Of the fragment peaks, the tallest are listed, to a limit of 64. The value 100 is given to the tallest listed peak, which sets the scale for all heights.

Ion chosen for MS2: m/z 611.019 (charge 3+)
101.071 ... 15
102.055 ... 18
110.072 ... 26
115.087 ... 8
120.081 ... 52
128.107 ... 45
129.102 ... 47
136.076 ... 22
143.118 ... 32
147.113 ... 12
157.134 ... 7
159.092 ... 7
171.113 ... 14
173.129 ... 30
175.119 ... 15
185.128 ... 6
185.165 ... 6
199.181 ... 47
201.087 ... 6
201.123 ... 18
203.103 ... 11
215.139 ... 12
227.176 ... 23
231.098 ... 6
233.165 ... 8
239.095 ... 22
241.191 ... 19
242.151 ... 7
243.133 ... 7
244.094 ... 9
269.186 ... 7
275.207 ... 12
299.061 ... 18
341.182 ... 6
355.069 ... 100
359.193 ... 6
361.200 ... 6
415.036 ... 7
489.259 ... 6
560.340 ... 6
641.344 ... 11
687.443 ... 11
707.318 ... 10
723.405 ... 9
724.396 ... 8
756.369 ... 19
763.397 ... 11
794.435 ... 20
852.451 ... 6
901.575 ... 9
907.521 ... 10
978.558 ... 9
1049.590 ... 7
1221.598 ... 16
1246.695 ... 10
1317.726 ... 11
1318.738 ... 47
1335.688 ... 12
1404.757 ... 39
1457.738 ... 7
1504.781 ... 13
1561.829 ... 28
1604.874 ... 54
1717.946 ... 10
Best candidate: ILSISADTETIGEILKK (confidence 99%)
Modifications: none | Bonds covered: 9 of 16 | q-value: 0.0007 | Precursor neutral mass: 1830.035 Da | Residues whose order the peaks leave open: S3-I4, D7-E9, T10-I11, G12-L15
Assigned peaks:
y_1	147.11
y_2	275.21
y_6	687.44
y_8	901.58
y_11	1246.70
y_12	1317.73
y_13	1404.76
y_15	1604.87
y_16	1717.95
b_2	227.18
y_1-18	129.10
y_15-17^2	794.44
a_2	199.18
internal-SISA	359.19
Imm-E	102.06

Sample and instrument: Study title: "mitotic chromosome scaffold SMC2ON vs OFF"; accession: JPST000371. The sample material stems from Gallus gallus. Cleaved with trypsin. Spectra from LTQ Orbitrap Velos.